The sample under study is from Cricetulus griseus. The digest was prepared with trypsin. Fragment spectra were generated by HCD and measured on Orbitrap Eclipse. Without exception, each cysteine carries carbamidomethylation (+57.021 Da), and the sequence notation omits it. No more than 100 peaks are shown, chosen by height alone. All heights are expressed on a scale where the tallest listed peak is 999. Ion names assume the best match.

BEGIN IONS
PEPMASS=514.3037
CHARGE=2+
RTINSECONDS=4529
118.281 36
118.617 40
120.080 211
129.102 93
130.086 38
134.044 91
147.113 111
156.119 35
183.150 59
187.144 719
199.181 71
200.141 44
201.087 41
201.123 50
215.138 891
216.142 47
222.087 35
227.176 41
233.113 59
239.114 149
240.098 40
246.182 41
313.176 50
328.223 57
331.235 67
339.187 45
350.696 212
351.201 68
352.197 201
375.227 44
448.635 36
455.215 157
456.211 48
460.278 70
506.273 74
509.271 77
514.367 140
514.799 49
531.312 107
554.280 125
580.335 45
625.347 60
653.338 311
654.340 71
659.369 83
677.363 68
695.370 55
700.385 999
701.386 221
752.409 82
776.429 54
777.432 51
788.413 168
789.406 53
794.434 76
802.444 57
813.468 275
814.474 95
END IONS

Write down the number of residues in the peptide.
9 residues long.

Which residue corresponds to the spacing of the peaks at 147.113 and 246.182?
gap=99.069; residue=valine (V); residue mass=99.068

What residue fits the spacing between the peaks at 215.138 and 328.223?
The gap equals 113.085 and corresponds to leucine or isoleucine (L/I), which has a residue mass of 113.084.

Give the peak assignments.
ion	m/z
y1	147.11
y2	246.18
y3	375.23
y6	700.39
y6^2	350.70
y7	813.47
b2	215.14
b3	328.22
y1-H2O	129.10
y1-NH3	130.09
a2	187.14
LI-CO internal	199.18
LI internal	227.18
PIDE internal	455.22
PIDEV internal	554.28
b2 M+1	216.14
y6^2 M+1	351.20
y6 M+1	701.39
y7 M+1	814.47

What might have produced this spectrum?
TLIPIDEVK
Match confidence: confident
Also possible: none
Likely interfering peptide: THLPGFVEQAEALK (3+, m/z 513.94): b2 239.11, y3 331.24, b3 352.20, y4 460.28, b5 506.27, y5 531.31, b6 653.34, y6 659.37, b7 752.41, y7 788.41